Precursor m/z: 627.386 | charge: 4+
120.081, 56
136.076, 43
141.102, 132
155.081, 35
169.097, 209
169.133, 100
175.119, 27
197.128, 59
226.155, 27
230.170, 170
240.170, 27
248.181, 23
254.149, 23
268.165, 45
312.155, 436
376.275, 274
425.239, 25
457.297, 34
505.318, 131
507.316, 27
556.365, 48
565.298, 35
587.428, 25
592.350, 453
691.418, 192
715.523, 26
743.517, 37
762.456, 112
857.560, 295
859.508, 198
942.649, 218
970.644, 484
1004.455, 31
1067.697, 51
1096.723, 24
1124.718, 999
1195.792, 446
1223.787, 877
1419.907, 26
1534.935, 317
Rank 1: (tmt)-K(tmt)GVNLPGVPVDLPAVSEK(tmt)
Reliability: 99%
Close rivals: none in contention
Modified residues: a TMT 6/10/11-plex tag on the N-terminus, a TMT 6/10/11-plex tag on K1 and a TMT 6/10/11-plex tag on K18
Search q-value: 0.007
Stretches of unproven order: G2-V3, P9-V10
Annotated peaks:
- 376.275: y1 +K(tmt)
- 505.318: y2 +E
- 592.350: y3 +S
- 691.418: y4 +V
- 762.456: y5 +A
- 859.508: y6 +P
- 587.428: b1 +(tmt)-K(tmt)
- 743.517: b3 +GV
- 857.560: b4 +N
- 970.644: b5 +L
- 1067.697: b6 +P
- 1124.718: b7 +G
- 1223.787: b8 +V
- 1419.907: b10 +PV
- 1534.935: b11 +D
- 715.523: a3
- 942.649: a5
- 1096.723: a7
- 1195.792: a8
- 141.102: int(PA-CO)
- 155.081: int(PG)
- 169.097: int(PA)
- 169.133: int(VP-CO)
- 197.128: int(VP)
- 254.149: int(PGV)
- 268.165: int(LPG)
- 312.155: int(PVD)
- 425.239: int(PVDL)
- 565.298: int(PGVPVD)
- 230.170: tag ion

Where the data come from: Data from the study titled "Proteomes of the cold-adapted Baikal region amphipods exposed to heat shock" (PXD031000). Experimental condition: organism: Eulimnogammarus verrucosus; material: whole body; mixed conditions: heat shock (24.6 °C, 24 h), control 6 °C before and after exposition, pooled reference. Enzymatic digestion was performed using trypsin. What were the spectra measured on? Q Exactive. Multiply charged fragments may be listed at their singly charged m/z, since the data were charge-deconvoluted.